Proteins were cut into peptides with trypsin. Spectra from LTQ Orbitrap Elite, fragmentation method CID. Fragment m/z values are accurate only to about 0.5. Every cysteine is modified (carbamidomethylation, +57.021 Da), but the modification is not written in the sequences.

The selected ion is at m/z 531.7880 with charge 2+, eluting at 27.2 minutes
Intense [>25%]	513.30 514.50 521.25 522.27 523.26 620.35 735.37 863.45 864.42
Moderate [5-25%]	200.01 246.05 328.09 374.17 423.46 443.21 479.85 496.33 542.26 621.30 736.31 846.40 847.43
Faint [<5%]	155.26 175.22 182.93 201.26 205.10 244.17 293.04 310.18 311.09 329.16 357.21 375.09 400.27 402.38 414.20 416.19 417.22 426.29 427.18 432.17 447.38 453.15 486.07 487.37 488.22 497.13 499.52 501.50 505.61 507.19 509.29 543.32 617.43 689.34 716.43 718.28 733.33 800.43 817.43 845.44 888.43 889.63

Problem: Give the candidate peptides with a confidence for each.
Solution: AKQDVFQAR - 99%

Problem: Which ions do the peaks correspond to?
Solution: y1 = 175.22, b2 = 200.01, y2 = 246.05, b3-18 = 310.18, b3 = 328.09, y3-17 = 357.21, y3 = 374.17, y3 isotope = 375.09, y7-18^2+ = 423.46, y7^2+ = 432.17, b4 = 443.21, y8^2+ = 496.33, y4 = 521.25, b5 = 542.26, b5 isotope = 543.32, y5 = 620.35, y5 isotope = 621.30, b6 = 689.34, y6-17 = 718.28, y6 = 735.37, y6 isotope = 736.31, b7 = 817.43, y7-18 = 845.44, y7-17 = 846.40, y7-17 isotope = 847.43, y7 = 863.45, y7 isotope = 864.42, b8 = 888.43